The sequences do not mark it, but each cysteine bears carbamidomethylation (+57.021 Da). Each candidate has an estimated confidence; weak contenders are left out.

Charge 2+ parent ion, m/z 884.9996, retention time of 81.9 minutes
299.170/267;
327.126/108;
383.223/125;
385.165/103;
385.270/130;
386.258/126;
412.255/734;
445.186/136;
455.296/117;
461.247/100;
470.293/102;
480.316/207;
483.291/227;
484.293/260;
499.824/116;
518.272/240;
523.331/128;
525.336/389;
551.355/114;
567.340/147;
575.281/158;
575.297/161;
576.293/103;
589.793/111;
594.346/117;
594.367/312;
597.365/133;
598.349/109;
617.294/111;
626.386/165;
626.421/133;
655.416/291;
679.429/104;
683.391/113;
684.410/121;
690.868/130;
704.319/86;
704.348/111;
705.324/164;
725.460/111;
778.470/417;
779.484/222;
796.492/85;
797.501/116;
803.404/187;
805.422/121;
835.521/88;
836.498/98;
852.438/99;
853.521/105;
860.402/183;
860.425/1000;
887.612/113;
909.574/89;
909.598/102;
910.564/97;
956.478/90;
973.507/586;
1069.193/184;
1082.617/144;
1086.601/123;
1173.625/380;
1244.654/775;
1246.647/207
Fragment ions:
mz,ion
412.255,b5+
461.247,y4+
518.272,y5+
525.336,b6+
575.297,y6+
704.319,y7+
778.470,b9-H2O+
796.492,b9+
803.404,y8+
860.425,y9+
909.574,b10+
956.478,y10-NH3+
973.507,y10+
1086.601,y11+
1173.625,y12+
1244.654,y13+
Putative peptide: GGILAIASLIGVEGGNATR
Est. probability: 0.99
Other contenders: none in contention
Chemical formula: C76H133N23O25
Calculated monoisotopic mass: 1767.9843 Da
Precursor error: +0.2 ppm
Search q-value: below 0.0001
Source protein: Serine/threonine-protein kinase mTOR (MTOR, P42345)
Position in protein: 85-103
Species: Homo sapiens
Neutral mass: 1767.985 Da

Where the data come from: Organism: Homo sapiens. Recorded for this sample: material: esophagogastric junction tissue. Enzyme used for proteolysis: trypsin. Data were collected on autoflex.